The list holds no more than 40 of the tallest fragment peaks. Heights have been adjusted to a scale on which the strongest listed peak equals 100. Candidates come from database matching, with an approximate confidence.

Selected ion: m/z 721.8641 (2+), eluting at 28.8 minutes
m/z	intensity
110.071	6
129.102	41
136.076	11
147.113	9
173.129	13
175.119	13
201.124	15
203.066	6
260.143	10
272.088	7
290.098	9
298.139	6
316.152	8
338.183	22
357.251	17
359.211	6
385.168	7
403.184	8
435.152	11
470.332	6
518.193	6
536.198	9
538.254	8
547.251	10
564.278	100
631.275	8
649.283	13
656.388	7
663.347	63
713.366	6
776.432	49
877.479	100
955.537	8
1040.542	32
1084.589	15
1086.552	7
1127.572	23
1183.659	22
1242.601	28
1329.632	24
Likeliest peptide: ISDSYTIVPEYR (confidence 99%)
Modified residues: none
Elemental formula: C65H99N15O22
Calculated monoisotopic mass: 1441.7089 Da
Error: +3.3 ppm
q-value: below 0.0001
Order taken from the database: P9-E10
What each peak is: 175.119 -> y_1; 338.183 -> y_2; 564.278 -> y_4; 663.347 -> y_5; 776.432 -> y_6; 877.479 -> y_7; 1040.542 -> y_8; 1127.572 -> y_9; 1242.601 -> y_10; 1329.632 -> y_11; 201.124 -> b_2; 316.152 -> b_3; 403.184 -> b_4; 547.251 -> y_4-NH3; 298.139 -> b_3-H2O; 385.168 -> b_4-H2O; 649.283 -> b_6-H2O; 173.129 -> a_2; 203.066 -> int. SD; 272.088 -> int. SDS-H2O; 290.098 -> int. SDS; 136.076 -> Y immonium

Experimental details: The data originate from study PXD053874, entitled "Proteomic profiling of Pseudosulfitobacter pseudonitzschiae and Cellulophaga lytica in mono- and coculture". Species listed for the study: Cellulophaga lytica and Pseudosulfitobacter pseudonitzschiae. Experimental condition: material: cells from agar colonies; medium: RMAR agar (1.2% agar). Peptides were generated by digestion with trypsin. Instrument: Orbitrap Exploris 480, HCD.